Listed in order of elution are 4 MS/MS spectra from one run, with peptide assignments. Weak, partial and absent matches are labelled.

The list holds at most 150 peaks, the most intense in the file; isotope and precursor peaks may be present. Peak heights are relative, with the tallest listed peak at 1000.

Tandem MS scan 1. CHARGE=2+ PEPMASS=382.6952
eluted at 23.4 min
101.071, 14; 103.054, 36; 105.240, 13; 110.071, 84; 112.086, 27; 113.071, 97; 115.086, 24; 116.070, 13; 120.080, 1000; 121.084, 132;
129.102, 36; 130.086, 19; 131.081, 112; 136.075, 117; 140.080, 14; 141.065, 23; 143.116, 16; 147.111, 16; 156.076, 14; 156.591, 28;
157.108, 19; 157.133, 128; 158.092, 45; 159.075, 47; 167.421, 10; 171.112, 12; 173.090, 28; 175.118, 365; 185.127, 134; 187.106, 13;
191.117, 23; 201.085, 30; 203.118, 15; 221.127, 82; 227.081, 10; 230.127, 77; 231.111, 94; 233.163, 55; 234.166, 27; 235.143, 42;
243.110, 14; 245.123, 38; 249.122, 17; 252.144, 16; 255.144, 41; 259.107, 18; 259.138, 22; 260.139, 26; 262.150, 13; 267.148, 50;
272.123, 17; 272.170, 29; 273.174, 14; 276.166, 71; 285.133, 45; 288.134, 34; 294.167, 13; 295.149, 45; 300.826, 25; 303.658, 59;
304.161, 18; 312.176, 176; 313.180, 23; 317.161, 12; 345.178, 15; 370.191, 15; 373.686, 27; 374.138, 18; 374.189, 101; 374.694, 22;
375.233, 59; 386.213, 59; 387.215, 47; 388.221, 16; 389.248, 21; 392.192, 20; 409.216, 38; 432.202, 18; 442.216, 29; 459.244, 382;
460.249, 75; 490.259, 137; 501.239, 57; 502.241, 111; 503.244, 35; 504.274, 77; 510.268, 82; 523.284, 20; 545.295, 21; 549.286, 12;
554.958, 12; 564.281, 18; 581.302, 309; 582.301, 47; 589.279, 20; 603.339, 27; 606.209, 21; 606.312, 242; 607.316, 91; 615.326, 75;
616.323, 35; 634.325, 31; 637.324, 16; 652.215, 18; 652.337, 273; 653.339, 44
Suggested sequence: no confident match
Measured neutral mass: 763.376 Da

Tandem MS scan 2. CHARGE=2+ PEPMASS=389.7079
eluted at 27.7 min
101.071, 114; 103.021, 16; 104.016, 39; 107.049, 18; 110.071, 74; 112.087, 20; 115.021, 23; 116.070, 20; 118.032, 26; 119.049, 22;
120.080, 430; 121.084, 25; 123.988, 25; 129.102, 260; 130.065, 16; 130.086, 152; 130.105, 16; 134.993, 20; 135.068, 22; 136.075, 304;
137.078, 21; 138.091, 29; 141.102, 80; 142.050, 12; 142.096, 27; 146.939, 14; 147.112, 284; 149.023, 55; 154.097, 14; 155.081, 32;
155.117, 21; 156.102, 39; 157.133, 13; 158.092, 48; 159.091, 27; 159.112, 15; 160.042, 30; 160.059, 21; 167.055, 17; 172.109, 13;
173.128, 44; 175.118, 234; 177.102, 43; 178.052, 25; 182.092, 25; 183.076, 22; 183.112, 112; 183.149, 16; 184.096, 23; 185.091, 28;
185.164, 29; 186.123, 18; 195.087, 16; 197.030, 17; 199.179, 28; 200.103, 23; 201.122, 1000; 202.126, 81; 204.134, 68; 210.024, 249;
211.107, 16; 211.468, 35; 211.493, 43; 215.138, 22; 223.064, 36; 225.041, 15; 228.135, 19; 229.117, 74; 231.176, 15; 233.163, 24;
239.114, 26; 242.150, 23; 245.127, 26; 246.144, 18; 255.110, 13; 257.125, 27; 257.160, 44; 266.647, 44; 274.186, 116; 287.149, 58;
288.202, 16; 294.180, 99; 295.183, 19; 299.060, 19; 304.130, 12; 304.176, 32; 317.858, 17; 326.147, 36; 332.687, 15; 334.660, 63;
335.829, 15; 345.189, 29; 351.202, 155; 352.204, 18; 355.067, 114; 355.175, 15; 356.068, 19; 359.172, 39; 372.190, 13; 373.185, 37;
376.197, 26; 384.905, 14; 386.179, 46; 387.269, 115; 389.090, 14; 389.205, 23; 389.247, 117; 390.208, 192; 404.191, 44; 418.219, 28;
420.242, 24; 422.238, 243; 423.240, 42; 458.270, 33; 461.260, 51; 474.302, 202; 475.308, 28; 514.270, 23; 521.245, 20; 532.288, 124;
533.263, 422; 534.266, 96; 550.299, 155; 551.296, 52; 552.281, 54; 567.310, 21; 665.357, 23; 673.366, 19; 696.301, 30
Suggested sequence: DLQAGFK (85%) / anything else (15%)
Monoisotopic mass: 777.4021 Da | Bonds covered: 5 of 6 | Measured neutral mass: 777.401 Da | Order not fixed by the main ion series: D1-L2
Explained peaks: 147.11 -> y1+; 294.18 -> y2+; 351.20 -> y3+; 422.24 -> y4+; 550.30 -> y5+; 229.12 -> b2+; 129.10 -> y1-H2O+; 130.09 -> y1-NH3+; 533.26 -> y5-NH3+; 211.11 -> b2-H2O+; 201.12 -> a2+; 172.11 -> int. QA-CO; 200.10 -> int. QA; 242.15 -> int. LQ; 257.13 -> int. QAG; 404.19 -> int. QAGF; 101.07 -> immonium Q; 120.08 -> immonium F; 121.08 -> immonium F isotope; 130.11 -> y1-H2O+ isotope; 202.13 -> a2+ isotope; 295.18 -> y2+ isotope; 352.20 -> y3+ isotope; 423.24 -> y4+ isotope; 534.27 -> y5-NH3+ isotope

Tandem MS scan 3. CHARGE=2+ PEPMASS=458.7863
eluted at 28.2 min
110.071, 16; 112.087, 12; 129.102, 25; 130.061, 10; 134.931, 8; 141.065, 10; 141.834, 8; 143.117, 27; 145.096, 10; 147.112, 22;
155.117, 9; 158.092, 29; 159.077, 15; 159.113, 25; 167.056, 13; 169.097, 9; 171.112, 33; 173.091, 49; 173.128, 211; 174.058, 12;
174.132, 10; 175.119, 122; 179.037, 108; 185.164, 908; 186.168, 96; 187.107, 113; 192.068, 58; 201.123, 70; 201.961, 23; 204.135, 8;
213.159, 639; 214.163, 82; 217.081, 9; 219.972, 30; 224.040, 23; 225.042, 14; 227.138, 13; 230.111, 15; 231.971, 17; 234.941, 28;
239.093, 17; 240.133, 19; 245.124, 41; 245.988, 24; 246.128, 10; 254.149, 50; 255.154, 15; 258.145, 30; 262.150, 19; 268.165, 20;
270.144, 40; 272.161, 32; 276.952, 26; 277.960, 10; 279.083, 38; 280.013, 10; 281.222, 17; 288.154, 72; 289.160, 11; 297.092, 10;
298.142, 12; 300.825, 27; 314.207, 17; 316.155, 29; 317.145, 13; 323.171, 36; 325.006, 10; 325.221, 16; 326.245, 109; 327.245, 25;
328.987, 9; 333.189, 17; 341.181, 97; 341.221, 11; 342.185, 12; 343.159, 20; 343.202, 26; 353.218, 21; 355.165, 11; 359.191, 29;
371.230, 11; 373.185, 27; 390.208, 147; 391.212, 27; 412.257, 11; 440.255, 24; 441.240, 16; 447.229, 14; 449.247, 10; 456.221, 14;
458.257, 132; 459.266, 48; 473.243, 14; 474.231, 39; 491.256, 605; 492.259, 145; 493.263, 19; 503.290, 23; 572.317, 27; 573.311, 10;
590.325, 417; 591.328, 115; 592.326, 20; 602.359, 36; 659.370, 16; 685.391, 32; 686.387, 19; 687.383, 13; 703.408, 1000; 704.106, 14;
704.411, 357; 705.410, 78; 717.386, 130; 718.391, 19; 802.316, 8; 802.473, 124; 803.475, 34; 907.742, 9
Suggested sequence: no peptide assigned
Measured neutral mass: 915.558 Da
Seems to contain ions of: IVLVTGASR/2 at m/z 458.28, with 175.12 -> y1+; 213.16 -> b2+; 262.15 -> y2+; 326.25 -> b3+; 333.19 -> y3+; 390.21 -> y4+; 491.26 -> y5+; 590.33 -> y6+; 703.41 -> y7+; 802.47 -> y8+

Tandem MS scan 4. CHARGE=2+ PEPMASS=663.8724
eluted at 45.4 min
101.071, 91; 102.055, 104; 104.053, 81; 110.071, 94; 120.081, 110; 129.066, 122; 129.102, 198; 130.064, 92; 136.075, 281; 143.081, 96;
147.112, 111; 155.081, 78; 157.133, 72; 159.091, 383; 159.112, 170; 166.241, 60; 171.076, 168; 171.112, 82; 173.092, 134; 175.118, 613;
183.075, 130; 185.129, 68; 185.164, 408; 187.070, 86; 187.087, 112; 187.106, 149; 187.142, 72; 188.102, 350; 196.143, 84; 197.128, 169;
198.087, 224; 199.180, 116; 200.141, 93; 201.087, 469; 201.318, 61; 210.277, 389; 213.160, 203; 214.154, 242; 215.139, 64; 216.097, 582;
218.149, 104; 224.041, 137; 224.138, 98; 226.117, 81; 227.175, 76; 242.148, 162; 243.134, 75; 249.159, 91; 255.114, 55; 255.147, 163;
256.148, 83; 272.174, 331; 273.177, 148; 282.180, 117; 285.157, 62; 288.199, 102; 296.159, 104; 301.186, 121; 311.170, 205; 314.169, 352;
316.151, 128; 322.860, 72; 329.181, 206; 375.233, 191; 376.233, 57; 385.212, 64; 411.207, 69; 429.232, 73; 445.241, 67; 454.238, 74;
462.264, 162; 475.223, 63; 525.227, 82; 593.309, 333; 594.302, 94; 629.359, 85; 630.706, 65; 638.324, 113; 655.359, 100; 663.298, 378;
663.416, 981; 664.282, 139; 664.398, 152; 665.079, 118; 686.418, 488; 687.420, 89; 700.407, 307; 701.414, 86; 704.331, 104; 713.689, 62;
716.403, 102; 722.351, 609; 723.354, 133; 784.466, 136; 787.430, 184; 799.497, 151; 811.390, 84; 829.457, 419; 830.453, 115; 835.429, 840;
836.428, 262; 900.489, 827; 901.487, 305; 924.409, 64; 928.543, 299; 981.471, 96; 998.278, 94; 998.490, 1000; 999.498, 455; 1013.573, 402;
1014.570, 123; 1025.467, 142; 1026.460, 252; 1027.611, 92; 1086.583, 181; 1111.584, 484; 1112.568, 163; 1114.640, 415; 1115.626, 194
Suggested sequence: EALLAEANNIIR (95%)
Monoisotopic mass: 1325.7303 Da | Bonds covered: 7 of 11 | Measured neutral mass: 1325.730 Da | Order not fixed by the main ion series: E1-A2, A7-I10
Explained peaks: 175.12 -> y1+; 288.20 -> y2+; 700.41 -> y6+; 829.46 -> y7+; 900.49 -> y8+; 1013.57 -> y9+; 201.09 -> b2+; 314.17 -> b3+; 183.08 -> b2-H2O+; 296.16 -> b3-H2O+; 102.06 -> a1+; 173.09 -> a2+; 655.36 -> parent-NH3++; 701.41 -> y6+ isotope; 901.49 -> y8+ isotope; 1014.57 -> y9+ isotope

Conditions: Proteolysis: trypsin. The experiment used Q Exactive HF as its mass spectrometer.